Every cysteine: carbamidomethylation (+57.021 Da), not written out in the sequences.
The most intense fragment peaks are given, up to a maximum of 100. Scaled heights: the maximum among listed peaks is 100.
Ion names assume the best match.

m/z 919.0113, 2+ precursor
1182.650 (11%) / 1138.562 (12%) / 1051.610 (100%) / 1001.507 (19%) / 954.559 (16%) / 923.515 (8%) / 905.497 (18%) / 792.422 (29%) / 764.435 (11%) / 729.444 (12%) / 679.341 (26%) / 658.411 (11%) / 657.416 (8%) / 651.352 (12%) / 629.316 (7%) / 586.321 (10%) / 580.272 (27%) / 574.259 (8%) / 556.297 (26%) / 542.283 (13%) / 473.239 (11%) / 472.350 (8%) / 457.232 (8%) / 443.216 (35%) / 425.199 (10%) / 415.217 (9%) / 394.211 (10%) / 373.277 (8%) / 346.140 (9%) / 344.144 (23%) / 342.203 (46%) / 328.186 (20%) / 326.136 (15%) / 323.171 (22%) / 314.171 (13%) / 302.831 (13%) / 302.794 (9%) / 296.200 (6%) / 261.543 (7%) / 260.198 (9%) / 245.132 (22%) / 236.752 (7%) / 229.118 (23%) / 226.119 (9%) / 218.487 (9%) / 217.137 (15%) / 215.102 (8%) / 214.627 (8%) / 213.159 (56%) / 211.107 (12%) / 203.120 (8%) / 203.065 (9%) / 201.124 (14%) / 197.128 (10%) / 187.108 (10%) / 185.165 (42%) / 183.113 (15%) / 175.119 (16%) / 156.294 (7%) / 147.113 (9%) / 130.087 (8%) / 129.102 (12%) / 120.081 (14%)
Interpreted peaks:
147.113 → y(1) +K
260.198 → y(2) +I
373.277 → y(3) +L
472.350 → y(4) +V
658.411 → y(6) +GE
729.444 → y(7) +A
954.559 → y(9) +PQ
1051.610 → y(10) +P
1182.650 → y(11) +M
213.159 → b(2) +IV
342.203 → b(3) +E
556.297 → b(5) +VD
129.102 → y(1)-H2O
130.087 → y(1)-NH3
185.165 → a(2)
314.171 → int VDV
323.171 → int PPQ
326.136 → int EVD-H2O
328.186 → int VEV
344.144 → int EVD
346.140 → int DVM
443.216 → int VEVD
580.272 → int PPQAGE
First choice: IVEVDVMPPQAGEVLIK
Assignment confidence: firm, 99%
Mods: none | Chemical formula: C83H141N19O25S | Calculated monoisotopic mass: 1836.0067 Da | Cleavages seen: 12 of 16 | Protein match: S-(hydroxymethyl)glutathione dehydrogenase (adhC, B4EV31) | Protein positions: 17-33 | Taxon: Proteus mirabilis | Observed mass: 1836.008 Da

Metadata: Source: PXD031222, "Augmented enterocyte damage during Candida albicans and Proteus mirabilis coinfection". The study covers Candida albicans and Proteus mirabilis HI4320. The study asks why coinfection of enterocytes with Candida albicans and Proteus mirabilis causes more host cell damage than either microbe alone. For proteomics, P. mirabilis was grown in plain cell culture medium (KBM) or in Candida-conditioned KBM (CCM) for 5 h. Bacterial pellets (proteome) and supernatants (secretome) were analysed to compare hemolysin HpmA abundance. Sample details: strain: HI4320; medium: KBM cell culture medium; treatment: none (unconditioned medium); time: 5 h. Proteins were subjected to digestion with trypsin. The spectra were recorded on Q Exactive HF.